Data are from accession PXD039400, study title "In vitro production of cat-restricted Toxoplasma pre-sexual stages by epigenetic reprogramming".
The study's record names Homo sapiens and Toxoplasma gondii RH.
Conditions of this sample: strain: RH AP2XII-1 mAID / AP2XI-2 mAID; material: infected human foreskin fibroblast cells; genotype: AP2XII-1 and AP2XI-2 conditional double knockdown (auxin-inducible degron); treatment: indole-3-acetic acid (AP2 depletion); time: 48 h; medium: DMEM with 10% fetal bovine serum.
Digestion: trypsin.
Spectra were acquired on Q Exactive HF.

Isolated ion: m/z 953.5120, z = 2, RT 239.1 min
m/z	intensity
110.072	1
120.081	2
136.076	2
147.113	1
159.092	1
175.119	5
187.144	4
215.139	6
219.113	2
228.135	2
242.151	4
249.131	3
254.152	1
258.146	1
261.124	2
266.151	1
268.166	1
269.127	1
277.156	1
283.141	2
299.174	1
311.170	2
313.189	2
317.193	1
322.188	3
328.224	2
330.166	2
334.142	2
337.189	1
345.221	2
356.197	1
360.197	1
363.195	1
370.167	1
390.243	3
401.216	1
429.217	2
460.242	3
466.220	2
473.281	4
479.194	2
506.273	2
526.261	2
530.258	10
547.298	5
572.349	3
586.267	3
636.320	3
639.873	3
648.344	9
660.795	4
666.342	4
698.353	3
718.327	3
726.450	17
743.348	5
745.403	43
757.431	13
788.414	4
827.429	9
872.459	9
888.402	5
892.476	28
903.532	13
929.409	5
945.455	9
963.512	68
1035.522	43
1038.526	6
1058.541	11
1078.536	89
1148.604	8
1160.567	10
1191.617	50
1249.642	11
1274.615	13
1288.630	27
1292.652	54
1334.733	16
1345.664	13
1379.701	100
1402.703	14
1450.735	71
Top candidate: TLLQASTIDAFPSMIAAR, secure, 99%
Precursor error: +3.4 ppm | Share of listed intensity explained: 60% | Bond coverage: 13 of 17 | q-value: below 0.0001 | Protein: Uncharacterized protein (BN1205_045640, V4ZLM3) | Position in protein: 812-829 | Protein's organism: Toxoplasma gondii
Ion assignments: 1379.70 (y13), 1078.54 (y10), 1450.74 (y14), 963.51 (y9), 1292.65 (y12), 1191.62 (y11), 745.40 (y7), 892.48 (y8), 648.34 (y6), 215.14 (b2), 175.12 (y1), 187.14 (a2), 242.15 (int(LQ)), 120.08 (imm. F), 330.17 (int(TID)), 429.22 (int(PSMI)), 328.22 (b3), 334.14 (int(DAF)), 313.19 (int(LQA)), 219.11 (int(AF)), 317.19 (y3)